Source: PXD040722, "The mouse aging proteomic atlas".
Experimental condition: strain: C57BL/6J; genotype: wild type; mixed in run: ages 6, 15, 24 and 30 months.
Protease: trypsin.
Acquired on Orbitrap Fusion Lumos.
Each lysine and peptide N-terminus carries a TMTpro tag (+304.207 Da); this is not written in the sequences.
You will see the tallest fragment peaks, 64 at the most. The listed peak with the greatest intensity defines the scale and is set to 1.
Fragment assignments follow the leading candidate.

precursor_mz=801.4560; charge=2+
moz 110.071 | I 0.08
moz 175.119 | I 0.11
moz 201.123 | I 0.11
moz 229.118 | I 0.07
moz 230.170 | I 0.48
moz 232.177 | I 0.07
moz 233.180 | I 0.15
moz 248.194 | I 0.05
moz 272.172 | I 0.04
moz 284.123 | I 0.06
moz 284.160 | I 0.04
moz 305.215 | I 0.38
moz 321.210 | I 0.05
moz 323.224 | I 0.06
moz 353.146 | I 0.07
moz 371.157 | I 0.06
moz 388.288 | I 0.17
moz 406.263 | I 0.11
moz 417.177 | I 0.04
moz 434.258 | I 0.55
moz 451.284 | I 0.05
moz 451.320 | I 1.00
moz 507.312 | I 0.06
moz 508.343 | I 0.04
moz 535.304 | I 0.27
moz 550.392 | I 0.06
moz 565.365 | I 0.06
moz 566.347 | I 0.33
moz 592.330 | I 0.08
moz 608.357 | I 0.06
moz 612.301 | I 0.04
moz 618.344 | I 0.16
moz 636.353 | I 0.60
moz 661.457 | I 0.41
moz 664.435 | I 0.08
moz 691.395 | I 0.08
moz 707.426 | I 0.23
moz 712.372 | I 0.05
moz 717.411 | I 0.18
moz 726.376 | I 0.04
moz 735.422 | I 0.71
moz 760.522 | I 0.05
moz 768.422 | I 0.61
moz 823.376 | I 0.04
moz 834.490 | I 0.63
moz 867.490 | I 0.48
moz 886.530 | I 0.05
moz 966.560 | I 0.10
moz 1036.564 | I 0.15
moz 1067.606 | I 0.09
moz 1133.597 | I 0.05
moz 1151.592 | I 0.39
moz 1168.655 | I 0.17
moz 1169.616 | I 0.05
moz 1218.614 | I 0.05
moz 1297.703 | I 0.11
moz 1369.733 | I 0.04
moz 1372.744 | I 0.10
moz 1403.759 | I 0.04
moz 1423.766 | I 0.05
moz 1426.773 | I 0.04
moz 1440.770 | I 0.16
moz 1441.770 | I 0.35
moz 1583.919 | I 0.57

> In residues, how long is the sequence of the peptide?
A total of 8 residues.

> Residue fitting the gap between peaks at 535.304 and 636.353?
The interval measures 101.049 and matches threonine (T), residue mass 101.048.

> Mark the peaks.
* 451.32 = y(1) +K
* 566.35 = y(2) +D
* 768.42 = y(3) +W[+15.9949]
* 867.49 = y(4) +V
* 966.56 = y(5) +V
* 1067.61 = y(6) +T
* 1168.66 = y(7) +T
* 434.26 = b(1) +E
* 535.30 = b(2) +T
* 636.35 = b(3) +T
* 735.42 = b(4) +V
* 834.49 = b(5) +V
* 1036.56 = b(6) +W[+15.9949]
* 1151.59 = b(7) +D
* 618.34 = b(3)-H2O
* 717.41 = b(4)-H2O
* 406.26 = a(1)
* 507.31 = a(2)
* 608.36 = a(3)
* 707.43 = a(4)
* 201.12 = internal TV
* 417.18 = internal VW[+15.9949]D
* 305.22 = cleaved tag

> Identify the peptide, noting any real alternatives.
ETTVVW[+15.9949]DK - 90%

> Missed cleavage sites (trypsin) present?
No.

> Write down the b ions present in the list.
b1, b2, b3, b4, b5, b6 and b7.